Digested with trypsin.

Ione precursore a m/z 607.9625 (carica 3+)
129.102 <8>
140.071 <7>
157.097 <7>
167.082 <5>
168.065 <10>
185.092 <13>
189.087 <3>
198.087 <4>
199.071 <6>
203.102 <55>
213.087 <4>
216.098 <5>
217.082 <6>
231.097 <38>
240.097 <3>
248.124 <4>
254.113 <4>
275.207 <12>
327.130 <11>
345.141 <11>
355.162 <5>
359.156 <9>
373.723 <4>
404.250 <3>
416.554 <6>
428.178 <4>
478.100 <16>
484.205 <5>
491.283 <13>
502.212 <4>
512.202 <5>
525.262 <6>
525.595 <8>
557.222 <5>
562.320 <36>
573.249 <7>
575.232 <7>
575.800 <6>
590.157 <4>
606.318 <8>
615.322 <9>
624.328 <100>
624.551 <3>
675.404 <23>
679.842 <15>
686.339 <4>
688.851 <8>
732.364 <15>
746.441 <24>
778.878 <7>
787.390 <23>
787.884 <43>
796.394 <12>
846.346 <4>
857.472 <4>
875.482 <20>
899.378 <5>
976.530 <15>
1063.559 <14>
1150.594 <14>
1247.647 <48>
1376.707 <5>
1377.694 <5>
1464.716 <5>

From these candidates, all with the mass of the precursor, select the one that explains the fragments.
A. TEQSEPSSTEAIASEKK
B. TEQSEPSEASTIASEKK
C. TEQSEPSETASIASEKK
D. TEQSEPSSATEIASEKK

A, peptide TEQSEPSSTEAIASEKK. b and y ions matched: 21 for A, 17 for B, 17 for C and 19 for D.

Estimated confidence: 0.99
Explained peaks: {"624.328": "y12++", "203.102": "a2", "1247.647": "y12", "787.884": "y15-NH3++", "231.097": "b2", "562.320": "y5", "746.441": "y7", "787.390": "y15-H2O++", "675.404": "y6", "875.482": "y8", "732.364": "y14++", "679.842": "y13-H2O++", "976.530": "y9", "1063.559": "y10", "1150.594": "y11", "491.283": "y4", "185.092": "int PS", "275.207": "y2", "796.394": "y15++", "345.141": "int EQS", "327.130": "int EQS-H2O", "359.156": "b3", "615.322": "y12-H2O++", "129.102": "y1-H2O", "688.851": "y13++", "573.249": "int PSSTEA", "575.232": "b5", "157.097": "int PS-CO", "217.082": "int SE", "199.071": "int SE-H2O", "575.800": "y11++", "557.222": "b5-H2O", "216.098": "int QS", "167.082": "int PS-H2O", "428.178": "b4-H2O", "213.087": "b2-H2O", "198.087": "int QS-H2O", "846.346": "b8", "857.472": "y8-H2O", "502.212": "int PSSTE", "373.723": "y7++", "189.087": "int ST", "404.250": "y3"}